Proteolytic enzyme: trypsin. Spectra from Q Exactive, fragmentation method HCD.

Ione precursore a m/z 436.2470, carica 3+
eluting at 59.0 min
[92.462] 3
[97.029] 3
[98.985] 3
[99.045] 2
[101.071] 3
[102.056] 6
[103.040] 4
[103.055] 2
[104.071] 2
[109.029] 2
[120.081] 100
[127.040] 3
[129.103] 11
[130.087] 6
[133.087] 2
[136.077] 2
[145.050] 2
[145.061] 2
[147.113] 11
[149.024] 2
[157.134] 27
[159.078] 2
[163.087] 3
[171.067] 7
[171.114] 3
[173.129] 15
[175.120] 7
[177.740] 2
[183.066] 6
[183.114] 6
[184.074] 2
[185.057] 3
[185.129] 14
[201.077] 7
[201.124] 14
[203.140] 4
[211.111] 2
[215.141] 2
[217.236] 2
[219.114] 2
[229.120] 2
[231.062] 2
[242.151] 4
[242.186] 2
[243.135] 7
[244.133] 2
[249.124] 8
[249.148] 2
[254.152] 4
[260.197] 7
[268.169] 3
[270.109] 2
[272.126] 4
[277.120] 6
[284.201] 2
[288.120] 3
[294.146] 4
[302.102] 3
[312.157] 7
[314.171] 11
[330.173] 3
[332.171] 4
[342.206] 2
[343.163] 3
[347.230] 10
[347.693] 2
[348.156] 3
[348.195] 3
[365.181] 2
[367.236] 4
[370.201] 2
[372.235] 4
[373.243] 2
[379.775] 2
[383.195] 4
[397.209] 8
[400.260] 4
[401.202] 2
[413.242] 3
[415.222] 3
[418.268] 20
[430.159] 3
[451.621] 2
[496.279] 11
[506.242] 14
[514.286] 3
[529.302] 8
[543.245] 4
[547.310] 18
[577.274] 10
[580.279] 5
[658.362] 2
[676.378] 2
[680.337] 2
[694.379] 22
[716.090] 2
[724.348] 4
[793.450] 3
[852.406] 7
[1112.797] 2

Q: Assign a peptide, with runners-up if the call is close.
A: ALEVTVFEASLK
Confidence: very strong, 99%
Other possibilities: nothing close

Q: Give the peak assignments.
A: Imm-E 102.056 | Imm-F 120.081 | y1-18 129.103 | y1-17 130.087 | y1 147.113 | a2 157.134 | internal AS 159.078 | b2 185.129 | y4-17^2+ 201.124 | internal EV-18 211.111 | internal LE-28 215.141 | internal EV 229.120 | y2-18 242.186 | internal LE 243.135 | internal FE-28 249.124 | y2 260.197 | internal EAS-18 270.109 | internal FE 277.120 | internal EAS 288.120 | b3 314.171 | internal LEV 342.206 | y3 347.230 | y6^2+ 347.693 | internal FEA 348.156 | internal TVF 348.195 | y4-18 400.260 | internal EASL 401.202 | b4 413.242 | y4 418.268 | b5-18 496.279 | b5 514.286 | y5-18 529.302 | y5 547.310 | y6 694.379 | y7 793.450
Likely also present: DGVAIGAFAAMER (3+, m/z 436.55): y1 175.120 | b3 272.126 | b4 343.163 | y4 506.242 | y5 577.274 | y6 724.348 | y8 852.406